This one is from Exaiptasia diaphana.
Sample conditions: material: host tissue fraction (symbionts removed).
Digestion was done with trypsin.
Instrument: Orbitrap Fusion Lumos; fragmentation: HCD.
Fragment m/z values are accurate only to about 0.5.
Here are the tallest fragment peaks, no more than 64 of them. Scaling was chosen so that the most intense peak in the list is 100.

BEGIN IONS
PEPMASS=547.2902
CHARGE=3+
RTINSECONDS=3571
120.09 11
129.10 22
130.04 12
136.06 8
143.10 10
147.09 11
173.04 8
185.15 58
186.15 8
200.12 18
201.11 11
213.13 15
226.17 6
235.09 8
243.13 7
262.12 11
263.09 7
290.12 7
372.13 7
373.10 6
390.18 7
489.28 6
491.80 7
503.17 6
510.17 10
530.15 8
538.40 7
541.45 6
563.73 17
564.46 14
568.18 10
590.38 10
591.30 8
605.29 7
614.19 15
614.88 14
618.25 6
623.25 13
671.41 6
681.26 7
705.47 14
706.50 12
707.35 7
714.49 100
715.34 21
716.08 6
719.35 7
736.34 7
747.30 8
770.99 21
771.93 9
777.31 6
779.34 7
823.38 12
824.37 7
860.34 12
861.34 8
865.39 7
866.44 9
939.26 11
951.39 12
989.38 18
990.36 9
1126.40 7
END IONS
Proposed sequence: VISLTHELEEVQDK (99%)
Modifications: none; Calculated monoisotopic mass: 1638.8465 Da; Error: +1.4 ppm; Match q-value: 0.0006; Taxon: Exaiptasia diaphana; Residues the ladder does not order: S3-L4
Peak identities:
y1-H2O 129.10
y1 147.09
a2 185.15
b2 213.13
y2 262.12
y3-H2O 372.13
y3 390.18
y4 489.28
y9 2+ 563.73
y10-H2O 2+ 605.29
y10 2+ 614.19
y5 618.25
y12-H2O 2+ 705.47
y12 2+ 714.49
y6 747.30
y13 2+ 770.99
y7 860.34
y7 iso1 861.34
y8 989.38
y8 iso1 990.36
y9 1126.40